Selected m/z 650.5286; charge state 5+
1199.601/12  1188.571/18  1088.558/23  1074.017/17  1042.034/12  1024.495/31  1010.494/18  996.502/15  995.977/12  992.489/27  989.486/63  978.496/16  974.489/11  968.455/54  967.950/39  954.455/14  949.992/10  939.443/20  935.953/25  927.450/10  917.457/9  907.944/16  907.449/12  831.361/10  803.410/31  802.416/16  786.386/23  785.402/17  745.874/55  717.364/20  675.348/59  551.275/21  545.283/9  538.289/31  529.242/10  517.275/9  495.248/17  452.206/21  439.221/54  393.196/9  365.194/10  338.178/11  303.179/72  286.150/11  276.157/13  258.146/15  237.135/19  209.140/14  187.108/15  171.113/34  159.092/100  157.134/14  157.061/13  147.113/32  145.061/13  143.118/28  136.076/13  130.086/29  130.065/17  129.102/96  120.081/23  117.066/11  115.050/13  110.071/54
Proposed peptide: LGGGSEDAKEIM[Oxidation]QHRFFAGIVWQHVYEK (0.90)
Mods: oxidation on M12
Chemical formula: C147H218N40O42S
From protein: RAC-alpha serine/threonine-protein kinase (AKT1, P31749)
Order taken from the database: L1-G2, G3-A18
Fragment assignments: 159.092 [W immonium], 129.102 [y1-H2O], 989.486 [y7], 675.348 [y5], 110.071 [H immonium], 439.221 [y3], 171.113 [b2], 147.113 [y1], 1024.495 [b19(2+)], 803.410 [y6], 538.289 [y4], 130.086 [y1-NH3], 143.118 [a2], 786.386 [y6-NH3], 1088.558 [y8], 120.081 [F immonium], 551.275 [int VWQH], 452.206 [int WQH], 237.135 [int HV], 785.402 [y6-H2O], 495.248 [y7(2+)], 258.146 [y2-H2O], 209.140 [int HV-CO], 276.157 [y2], 136.076 [Y immonium], 145.061 [int GS], 115.050 [int GG], 995.977 [b18(2+)], 338.178 [y5(2+)], 117.066 [int GS-CO], 529.242 [int HVYE], 365.194 [int QHV], 949.992 [y15-H2O(2+)]

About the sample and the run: This sample is of Homo sapiens origin. Sample details: strain: HEK293T; material: cells; genotype: HA-AKT1 overexpression; time: 48 h post transfection; extract: HA immunoprecipitation, AKT1 gel band. The protein sample was treated with trypsin for digestion. Fragmentation: HCD; instrument: Orbitrap Fusion Lumos.